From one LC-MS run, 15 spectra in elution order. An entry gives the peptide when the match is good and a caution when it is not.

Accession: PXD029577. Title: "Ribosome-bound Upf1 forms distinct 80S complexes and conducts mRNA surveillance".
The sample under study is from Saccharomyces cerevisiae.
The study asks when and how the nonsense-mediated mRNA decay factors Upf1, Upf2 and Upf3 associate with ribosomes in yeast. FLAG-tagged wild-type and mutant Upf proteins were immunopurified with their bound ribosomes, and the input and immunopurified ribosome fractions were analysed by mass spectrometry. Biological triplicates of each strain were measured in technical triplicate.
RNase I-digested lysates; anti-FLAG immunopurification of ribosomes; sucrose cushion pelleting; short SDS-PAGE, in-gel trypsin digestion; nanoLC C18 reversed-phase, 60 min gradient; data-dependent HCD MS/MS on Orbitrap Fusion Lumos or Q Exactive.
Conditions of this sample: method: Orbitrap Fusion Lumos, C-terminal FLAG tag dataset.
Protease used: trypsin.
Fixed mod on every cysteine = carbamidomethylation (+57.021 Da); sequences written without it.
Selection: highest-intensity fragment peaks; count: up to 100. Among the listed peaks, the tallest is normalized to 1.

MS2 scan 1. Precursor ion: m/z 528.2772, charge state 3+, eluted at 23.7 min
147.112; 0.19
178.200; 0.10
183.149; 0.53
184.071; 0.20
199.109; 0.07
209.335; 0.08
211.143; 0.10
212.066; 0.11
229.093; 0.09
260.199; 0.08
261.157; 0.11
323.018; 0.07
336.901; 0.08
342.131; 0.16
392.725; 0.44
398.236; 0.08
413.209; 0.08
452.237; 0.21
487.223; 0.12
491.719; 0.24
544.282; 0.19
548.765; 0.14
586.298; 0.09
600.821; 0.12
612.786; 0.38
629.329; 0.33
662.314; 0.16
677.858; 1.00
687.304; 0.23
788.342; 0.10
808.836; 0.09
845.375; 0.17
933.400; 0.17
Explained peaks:
147.112	y1
260.199	y2
398.236	y7++
487.223	b4
491.719	b9++
586.298	b5
612.786	b11++
662.314	b12++
788.342	b7
845.375	b8
First choice: NRDTVSDGHLEVLK
Certainty: 99%
Close rivals: none close

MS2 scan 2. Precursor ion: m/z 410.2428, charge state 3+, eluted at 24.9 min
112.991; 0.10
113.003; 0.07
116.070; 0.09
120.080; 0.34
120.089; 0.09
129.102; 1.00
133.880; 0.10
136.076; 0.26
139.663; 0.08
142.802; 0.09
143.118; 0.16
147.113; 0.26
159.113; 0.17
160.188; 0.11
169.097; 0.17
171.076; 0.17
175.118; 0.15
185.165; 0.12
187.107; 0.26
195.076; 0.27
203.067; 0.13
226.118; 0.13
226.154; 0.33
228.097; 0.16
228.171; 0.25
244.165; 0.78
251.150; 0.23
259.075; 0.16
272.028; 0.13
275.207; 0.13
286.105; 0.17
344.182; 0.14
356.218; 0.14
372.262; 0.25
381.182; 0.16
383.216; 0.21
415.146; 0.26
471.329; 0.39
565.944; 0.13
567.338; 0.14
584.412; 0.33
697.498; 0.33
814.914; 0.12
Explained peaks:
129.102	y1-H2O
147.113	y1
187.107	a2
226.154	y2-H2O
244.165	y2
344.182	TEL internal
356.218	ELI internal
372.262	y3
471.329	y4
584.412	y5
697.498	y6
First choice: VDSTELIVKPK
Certainty: 99%
Close rivals: none close

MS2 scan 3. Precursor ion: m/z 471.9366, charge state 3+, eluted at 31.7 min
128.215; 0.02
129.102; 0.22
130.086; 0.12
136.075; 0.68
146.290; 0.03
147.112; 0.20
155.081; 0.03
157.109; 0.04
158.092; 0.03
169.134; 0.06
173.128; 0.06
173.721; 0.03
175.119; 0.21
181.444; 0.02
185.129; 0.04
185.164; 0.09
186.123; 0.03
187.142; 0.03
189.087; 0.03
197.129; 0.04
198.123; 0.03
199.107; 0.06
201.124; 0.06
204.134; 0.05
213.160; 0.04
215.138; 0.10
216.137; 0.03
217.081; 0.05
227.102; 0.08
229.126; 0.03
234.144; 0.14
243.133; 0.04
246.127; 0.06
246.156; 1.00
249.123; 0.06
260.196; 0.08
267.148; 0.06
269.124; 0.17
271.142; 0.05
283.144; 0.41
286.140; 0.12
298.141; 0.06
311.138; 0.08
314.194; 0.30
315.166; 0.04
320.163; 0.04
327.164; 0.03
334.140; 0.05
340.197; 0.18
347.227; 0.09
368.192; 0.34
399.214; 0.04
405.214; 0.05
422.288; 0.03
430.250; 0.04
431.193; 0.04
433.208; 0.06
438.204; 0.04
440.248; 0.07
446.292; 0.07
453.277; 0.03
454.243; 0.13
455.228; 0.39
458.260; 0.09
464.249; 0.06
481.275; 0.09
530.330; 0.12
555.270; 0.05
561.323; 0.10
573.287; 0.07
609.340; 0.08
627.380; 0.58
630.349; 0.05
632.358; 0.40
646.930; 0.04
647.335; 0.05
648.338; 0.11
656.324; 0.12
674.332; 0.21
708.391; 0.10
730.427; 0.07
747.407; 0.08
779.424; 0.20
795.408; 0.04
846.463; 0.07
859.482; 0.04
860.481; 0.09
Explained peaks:
129.102	y1-H2O
130.086	y1-NH3
147.112	y1
189.087	a2
217.081	b2
260.196	y2
269.124	PGN internal
271.142	GNV internal
314.194	y6++
327.164	b3-H2O
368.192	PGNV internal
440.248	b4-H2O
458.260	b4
481.275	PGNVI internal
530.330	y5
573.287	b5
627.380	y6
656.324	b6-H2O
674.332	b6
First choice: TDKLDTLPGNVIK
Certainty: 99%
Close rivals: none close
Another precursor seems to contribute: YFADVISK [z=2] - y2 234.144, b2 311.138, y3 347.227, y5 561.323, y6 632.358, y7 779.424

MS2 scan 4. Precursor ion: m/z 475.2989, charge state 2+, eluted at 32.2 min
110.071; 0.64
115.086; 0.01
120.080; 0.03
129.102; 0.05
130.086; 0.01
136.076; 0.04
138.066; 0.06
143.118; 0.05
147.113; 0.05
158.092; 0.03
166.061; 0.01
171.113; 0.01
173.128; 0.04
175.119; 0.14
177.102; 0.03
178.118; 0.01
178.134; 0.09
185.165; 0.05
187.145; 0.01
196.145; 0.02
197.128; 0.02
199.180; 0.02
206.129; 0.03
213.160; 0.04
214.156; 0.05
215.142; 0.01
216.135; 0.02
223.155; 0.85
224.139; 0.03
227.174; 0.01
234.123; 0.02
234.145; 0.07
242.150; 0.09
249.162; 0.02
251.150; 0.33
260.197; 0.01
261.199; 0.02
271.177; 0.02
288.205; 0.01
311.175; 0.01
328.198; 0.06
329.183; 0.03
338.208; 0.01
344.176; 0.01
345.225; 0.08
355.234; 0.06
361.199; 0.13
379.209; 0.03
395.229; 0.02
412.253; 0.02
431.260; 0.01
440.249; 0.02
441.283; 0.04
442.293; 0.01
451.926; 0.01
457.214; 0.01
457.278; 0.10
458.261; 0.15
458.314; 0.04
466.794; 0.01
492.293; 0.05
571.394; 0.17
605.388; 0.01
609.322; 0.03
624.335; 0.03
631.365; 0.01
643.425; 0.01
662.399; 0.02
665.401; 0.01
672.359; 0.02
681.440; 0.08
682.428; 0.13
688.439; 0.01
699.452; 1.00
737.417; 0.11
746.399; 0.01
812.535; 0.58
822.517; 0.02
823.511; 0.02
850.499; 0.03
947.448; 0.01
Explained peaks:
110.071	H immonium
143.118	IG-CO internal
158.092	y1-NH3
171.113	IG internal
175.119	y1
199.180	LI-CO internal
214.156	IQ-CO internal
223.155	a2
227.174	LI internal
242.150	IQ internal
251.150	b2
271.177	y2-NH3
288.205	y2
328.198	y3-NH3
345.225	y3
355.234	IQL internal
361.199	b3-H2O
379.209	b3
412.253	QLIG internal
441.283	y4-NH3
458.314	y4
492.293	b4
571.394	y5
662.399	b6
682.428	y6-NH3
699.452	y6
812.535	y7
First choice: HIQLIGLR
Certainty: 99%
Close rivals: none close

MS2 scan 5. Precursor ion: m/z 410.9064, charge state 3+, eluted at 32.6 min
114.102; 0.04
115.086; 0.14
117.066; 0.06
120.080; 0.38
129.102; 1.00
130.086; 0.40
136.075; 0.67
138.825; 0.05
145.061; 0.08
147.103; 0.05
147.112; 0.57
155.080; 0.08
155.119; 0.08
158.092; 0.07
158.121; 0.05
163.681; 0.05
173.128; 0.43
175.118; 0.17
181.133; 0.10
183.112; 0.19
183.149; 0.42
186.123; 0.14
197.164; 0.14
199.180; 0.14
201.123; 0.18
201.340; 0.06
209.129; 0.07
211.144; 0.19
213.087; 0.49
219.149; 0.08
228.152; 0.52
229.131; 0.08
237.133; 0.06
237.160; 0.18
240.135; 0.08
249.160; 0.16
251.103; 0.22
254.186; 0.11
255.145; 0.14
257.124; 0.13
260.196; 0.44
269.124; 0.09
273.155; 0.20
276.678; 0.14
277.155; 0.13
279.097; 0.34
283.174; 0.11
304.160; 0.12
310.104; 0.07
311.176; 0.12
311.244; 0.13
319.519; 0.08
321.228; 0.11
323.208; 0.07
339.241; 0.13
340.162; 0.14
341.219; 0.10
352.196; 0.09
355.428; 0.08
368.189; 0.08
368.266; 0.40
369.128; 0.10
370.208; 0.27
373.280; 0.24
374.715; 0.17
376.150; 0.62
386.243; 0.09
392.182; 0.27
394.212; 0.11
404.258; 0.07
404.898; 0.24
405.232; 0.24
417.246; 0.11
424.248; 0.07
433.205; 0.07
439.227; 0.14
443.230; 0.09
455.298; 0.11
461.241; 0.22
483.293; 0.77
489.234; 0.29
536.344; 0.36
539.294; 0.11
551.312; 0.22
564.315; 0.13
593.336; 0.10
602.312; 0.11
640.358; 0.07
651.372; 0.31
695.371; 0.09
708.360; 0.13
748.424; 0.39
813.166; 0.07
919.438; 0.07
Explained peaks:
117.066	a2
129.102	y1-H2O
130.086	y1-NH3
136.075	Y immonium
145.061	b2
147.112	y1
255.145	b3-H2O
260.196	y2
273.155	b3
283.174	GKP internal
339.241	KPL internal
352.196	b4-H2O
370.208	b4
373.280	y3
374.715	y6++
376.150	PDY internal
392.182	DYL internal
405.232	prec-NH3+++
455.298	a5
483.293	b5
489.234	LPDY internal
536.344	y4
651.372	y5
695.371	b7
748.424	y6
First choice: SGKPLPDYLIK
Certainty: 99%
Close rivals: none close

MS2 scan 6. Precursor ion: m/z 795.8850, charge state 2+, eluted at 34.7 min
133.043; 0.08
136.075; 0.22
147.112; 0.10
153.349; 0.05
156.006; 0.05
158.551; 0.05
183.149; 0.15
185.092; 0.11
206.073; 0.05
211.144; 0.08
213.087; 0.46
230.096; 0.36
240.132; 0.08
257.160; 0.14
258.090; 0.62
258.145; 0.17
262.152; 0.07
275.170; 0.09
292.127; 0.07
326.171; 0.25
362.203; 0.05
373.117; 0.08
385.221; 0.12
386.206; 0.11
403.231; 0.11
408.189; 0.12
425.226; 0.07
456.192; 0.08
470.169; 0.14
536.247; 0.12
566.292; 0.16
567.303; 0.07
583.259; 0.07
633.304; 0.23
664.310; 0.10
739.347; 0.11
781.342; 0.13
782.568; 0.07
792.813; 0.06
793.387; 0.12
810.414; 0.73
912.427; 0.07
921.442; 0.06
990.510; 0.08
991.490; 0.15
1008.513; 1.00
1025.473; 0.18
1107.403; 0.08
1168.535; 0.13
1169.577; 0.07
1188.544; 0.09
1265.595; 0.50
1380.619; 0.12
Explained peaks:
133.043	C(cam) immonium
136.075	Y immonium
147.112	y1
183.149	a2
185.092	PD-CO internal
211.144	b2
213.087	PD internal
230.096	PC-CO internal
257.160	y2-H2O
258.090	PC internal
258.145	y2-NH3
275.170	y2
292.127	YQ internal
326.171	b3
373.117	DPC internal
385.221	y3-H2O
386.206	y3-NH3
403.231	y3
408.189	PFY internal
456.192	PCPT internal
470.169	PDPC internal
536.247	PFYQ internal
566.292	y4
583.259	b5
633.304	y10++
664.310	PFYQQ internal
739.347	y12++
781.342	b7
793.387	y6-NH3
810.414	y6
990.510	y8-H2O
991.490	y8-NH3
1008.513	y8
1025.473	b9
1168.535	y9
1188.544	b10
1265.595	y10
1380.619	y11
First choice: LPDPCPTPFYQQK
Certainty: 99%
Close rivals: none close

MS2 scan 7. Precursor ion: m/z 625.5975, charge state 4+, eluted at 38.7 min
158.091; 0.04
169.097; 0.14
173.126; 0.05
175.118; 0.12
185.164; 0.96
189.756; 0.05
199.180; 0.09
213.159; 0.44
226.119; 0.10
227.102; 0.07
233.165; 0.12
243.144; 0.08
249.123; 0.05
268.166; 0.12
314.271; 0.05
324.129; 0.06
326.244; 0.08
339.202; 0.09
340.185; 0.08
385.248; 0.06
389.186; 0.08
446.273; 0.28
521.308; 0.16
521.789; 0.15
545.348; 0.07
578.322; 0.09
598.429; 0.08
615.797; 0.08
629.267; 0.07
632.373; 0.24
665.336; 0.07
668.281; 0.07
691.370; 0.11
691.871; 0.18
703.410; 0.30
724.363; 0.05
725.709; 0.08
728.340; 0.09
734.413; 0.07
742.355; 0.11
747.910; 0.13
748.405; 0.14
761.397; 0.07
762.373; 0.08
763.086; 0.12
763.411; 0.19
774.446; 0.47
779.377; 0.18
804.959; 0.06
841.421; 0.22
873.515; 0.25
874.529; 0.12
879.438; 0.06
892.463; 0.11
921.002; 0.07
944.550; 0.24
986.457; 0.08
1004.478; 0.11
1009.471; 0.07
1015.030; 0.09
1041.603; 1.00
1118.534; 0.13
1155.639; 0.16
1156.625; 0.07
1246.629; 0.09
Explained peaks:
158.091	y1-NH3
169.097	PA internal
175.118	y1
185.164	a2
213.159	b2
243.144	NK internal
268.166	PAV internal
324.129	GEH internal
326.244	b3
339.202	PAVA internal
446.273	y4
521.308	y11++
632.373	y6
703.410	y7
763.086	y22+++
774.446	y8
873.515	y9
921.002	y18++
944.550	y10
1041.603	y11
First choice: VIIFGEHSAVYNKPAVAASVSALR
Certainty: 99%
Close rivals: none close

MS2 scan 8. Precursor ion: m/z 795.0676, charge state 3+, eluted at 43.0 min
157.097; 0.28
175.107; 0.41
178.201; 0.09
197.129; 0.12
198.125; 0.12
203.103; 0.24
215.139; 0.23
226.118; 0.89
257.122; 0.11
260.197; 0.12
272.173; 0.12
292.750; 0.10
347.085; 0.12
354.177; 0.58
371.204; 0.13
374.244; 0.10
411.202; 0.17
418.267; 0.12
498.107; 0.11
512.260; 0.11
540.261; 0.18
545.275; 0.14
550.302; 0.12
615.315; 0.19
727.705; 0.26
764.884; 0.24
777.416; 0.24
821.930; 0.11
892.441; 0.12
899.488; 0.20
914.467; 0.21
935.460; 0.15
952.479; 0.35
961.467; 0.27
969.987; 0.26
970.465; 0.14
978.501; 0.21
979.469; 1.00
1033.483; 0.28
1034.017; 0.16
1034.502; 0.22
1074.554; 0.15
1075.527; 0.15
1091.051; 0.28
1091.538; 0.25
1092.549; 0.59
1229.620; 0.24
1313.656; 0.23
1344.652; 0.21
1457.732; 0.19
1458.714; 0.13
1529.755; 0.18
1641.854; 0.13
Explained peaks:
175.107	a2
197.129	TL-H2O internal
198.125	PQ-CO internal
203.103	b2
215.139	TL internal
226.118	PQ internal
260.197	y2
354.177	PQQ internal
418.267	y4
540.261	PQQW internal
615.315	y12++
727.705	y20+++
764.884	y15++
777.416	y8
892.441	y9
914.467	y17++
961.467	y10-H2O
969.987	y18-NH3++
978.501	y18++
979.469	y10
1034.017	y19-NH3++
1074.554	y11-H2O
1075.527	y11-NH3
1091.051	y20++
1092.549	y11
1229.620	y12
1344.652	y13
1457.732	y14
1641.854	y16
First choice: TTPQQWLALDHLSDTSGNGTLK
Certainty: 99%
Close rivals: none close

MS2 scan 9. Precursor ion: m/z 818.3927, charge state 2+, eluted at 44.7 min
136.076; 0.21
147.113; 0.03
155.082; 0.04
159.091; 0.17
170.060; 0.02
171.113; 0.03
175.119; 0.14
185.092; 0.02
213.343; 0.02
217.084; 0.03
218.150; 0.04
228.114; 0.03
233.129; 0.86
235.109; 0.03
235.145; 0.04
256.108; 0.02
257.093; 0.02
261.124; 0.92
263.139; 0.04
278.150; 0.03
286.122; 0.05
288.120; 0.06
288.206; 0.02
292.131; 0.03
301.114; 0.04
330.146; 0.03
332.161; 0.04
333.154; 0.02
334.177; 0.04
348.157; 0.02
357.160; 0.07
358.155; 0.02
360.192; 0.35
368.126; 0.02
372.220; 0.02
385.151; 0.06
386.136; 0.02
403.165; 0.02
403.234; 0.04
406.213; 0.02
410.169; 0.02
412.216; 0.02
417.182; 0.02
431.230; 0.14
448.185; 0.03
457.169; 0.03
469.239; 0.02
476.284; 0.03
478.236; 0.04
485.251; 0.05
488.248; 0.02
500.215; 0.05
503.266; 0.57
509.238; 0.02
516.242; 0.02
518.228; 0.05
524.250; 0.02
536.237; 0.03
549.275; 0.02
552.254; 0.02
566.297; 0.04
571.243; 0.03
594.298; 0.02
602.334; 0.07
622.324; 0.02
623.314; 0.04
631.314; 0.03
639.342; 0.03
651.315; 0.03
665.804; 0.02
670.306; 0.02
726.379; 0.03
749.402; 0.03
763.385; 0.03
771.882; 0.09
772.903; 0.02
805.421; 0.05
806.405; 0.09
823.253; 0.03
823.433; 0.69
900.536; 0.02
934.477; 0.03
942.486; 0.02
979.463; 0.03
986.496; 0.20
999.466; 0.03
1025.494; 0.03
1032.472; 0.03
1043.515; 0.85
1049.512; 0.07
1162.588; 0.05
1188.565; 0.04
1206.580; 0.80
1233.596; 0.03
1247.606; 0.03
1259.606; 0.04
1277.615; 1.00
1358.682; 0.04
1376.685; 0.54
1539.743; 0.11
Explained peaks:
147.113	y1
159.091	W immonium
218.150	y2
256.108	b2-H2O
332.161	y3-NH3
385.151	b3-H2O
403.165	b3
406.213	y4
503.266	y5
602.334	y6
749.402	y7
934.477	y9
1032.472	y10-NH3
1049.512	y10
1162.588	y11
First choice: WSEALDNAFVPGMAK
Certainty: 90%
Close rivals: none close

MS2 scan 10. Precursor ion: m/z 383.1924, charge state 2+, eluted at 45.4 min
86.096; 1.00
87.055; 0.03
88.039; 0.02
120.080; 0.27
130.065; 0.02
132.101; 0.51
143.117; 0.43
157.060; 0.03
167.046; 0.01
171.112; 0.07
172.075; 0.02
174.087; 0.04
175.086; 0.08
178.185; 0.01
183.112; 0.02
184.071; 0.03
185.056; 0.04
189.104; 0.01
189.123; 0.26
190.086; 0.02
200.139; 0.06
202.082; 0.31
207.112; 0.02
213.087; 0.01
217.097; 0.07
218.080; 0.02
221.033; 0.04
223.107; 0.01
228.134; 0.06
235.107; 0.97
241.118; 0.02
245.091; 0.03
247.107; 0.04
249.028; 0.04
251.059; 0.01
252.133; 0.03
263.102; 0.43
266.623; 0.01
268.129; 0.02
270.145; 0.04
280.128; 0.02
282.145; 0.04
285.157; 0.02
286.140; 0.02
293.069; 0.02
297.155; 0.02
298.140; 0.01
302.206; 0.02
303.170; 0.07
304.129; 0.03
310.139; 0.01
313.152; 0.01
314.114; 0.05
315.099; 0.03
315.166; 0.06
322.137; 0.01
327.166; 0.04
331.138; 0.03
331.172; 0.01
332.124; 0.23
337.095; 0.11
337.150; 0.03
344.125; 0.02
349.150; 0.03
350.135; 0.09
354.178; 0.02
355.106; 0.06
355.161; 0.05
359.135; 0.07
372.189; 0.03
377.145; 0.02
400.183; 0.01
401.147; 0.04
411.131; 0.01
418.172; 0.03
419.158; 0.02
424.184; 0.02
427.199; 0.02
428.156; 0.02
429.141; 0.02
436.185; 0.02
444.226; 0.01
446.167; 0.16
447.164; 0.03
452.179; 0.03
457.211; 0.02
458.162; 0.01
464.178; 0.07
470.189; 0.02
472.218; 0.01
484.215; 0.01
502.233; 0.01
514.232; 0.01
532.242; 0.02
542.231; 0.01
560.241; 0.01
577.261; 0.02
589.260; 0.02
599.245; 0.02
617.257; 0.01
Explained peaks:
86.096	L/I immonium
87.055	N immonium
88.039	a1
120.080	F immonium
132.101	y1
171.112	y2-H2O
174.087	SN-CO internal
184.071	SN-H2O internal
189.123	y2
200.139	NL-CO internal
202.082	SN internal
228.134	NL internal
235.107	a2
245.091	b2-H2O
263.102	b2
285.157	NLG internal
297.155	SNL-H2O internal
302.206	y3
315.166	SNL internal
322.137	a3
331.138	FSN-H2O internal
332.124	b3-H2O
349.150	FSN internal
350.135	b3
372.189	SNLG internal
436.185	a4
446.167	b4-H2O
464.178	b4
560.241	b5-NH3
577.261	b5
617.257	b6-NH3
First choice: DFSNLGI
Certainty: 98%
Close rivals: none close

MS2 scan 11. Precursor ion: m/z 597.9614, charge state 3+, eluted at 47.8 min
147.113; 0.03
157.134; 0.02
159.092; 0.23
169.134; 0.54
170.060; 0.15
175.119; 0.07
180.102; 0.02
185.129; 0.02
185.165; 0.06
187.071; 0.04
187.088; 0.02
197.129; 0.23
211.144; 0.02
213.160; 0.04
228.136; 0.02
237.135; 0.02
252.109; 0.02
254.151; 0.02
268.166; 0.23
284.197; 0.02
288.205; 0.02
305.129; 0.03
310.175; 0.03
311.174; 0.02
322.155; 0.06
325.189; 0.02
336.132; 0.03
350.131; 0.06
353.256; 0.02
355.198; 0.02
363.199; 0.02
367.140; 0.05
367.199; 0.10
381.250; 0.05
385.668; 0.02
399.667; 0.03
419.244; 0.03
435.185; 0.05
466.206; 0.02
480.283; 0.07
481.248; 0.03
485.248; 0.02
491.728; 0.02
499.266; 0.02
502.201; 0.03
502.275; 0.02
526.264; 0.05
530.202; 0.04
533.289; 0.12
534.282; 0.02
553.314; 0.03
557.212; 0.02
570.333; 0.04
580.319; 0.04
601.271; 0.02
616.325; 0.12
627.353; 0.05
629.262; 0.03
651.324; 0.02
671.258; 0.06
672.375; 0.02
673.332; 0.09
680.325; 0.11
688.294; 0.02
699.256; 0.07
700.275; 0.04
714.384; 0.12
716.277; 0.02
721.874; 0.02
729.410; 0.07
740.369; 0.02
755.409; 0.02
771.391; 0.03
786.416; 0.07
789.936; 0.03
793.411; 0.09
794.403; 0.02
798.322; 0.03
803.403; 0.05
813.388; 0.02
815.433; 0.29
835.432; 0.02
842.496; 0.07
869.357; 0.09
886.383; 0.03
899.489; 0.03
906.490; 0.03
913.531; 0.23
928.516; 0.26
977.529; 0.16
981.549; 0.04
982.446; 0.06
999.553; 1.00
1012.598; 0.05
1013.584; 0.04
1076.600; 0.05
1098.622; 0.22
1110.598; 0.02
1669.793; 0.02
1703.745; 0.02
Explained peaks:
175.119	y1
288.205	y2
491.728	b9++
793.411	y7-NH3
803.403	y14-H2O++
982.446	b9
First choice: APPMMSHMVPAQEPIR
Certainty: 60%
Close rivals: none close

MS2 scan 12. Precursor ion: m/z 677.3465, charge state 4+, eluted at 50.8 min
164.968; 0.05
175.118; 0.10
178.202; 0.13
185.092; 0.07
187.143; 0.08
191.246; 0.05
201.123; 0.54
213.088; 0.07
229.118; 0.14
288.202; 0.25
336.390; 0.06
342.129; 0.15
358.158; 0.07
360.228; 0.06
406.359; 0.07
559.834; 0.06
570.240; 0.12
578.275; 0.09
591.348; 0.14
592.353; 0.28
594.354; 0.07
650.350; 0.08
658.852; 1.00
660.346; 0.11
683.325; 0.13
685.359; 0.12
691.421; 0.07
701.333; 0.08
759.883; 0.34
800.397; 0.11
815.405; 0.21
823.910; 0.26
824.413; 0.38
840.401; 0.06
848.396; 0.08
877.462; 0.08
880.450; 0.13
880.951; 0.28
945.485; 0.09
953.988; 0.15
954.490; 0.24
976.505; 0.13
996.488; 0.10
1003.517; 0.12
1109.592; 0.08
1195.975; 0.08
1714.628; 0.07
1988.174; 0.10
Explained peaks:
175.118	y1
185.092	PS internal
201.123	a2
213.088	DP internal
229.118	b2
288.202	y2
358.158	b3
360.228	IVF internal
570.240	b5-H2O
658.852	y11++
683.325	b6-H2O
701.333	b6
759.883	y13++
800.397	b7
815.405	y14-NH3++
823.910	y14++
824.413	y14++ iso1
880.450	y15++
880.951	y15++ iso1
953.988	y16++
954.490	y16++ iso1
976.505	y8
1003.517	y17++
First choice: DIEETIVFLQSDPSRPAYVEEIR
Certainty: 99%
Close rivals: none close

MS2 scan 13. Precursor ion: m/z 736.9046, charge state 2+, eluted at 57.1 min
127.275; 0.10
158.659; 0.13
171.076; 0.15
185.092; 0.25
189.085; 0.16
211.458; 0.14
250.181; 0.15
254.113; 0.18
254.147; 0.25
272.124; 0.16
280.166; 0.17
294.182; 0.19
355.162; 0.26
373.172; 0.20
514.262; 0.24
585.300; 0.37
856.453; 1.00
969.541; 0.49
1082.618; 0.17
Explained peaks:
171.076	b2-H2O
189.085	b2
272.124	b3-H2O
294.182	y2
373.172	b4-H2O
514.262	y4
585.300	y5
856.453	y8
969.541	y9
1082.618	y10
First choice: TSTTLIGTLAGYFK
Certainty: 99%
Close rivals: none close

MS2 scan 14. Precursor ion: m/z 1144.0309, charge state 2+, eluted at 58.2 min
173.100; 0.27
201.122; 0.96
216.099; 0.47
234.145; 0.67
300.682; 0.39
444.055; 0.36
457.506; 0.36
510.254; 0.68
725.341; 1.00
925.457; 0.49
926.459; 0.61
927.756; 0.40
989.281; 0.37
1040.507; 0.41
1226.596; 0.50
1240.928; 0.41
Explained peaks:
201.122	a2
216.099	TN internal
234.145	y2
510.254	y4
725.341	y6
925.457	y8
First choice: DLFTNELNDWNSLSQFESK
Certainty: 60%
Close rivals: none close

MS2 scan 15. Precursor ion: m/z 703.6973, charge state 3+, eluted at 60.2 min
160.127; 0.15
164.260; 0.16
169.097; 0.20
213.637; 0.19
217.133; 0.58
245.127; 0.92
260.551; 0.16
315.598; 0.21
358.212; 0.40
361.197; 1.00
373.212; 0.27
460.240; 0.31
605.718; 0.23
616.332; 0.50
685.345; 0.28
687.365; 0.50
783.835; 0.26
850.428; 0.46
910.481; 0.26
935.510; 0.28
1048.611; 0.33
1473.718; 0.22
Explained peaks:
373.212	y3
460.240	y4
616.332	y6
687.365	y7
850.428	y8
First choice: SPEVGFSILSELYAGVSPEK
Certainty: 90%
Close rivals: none close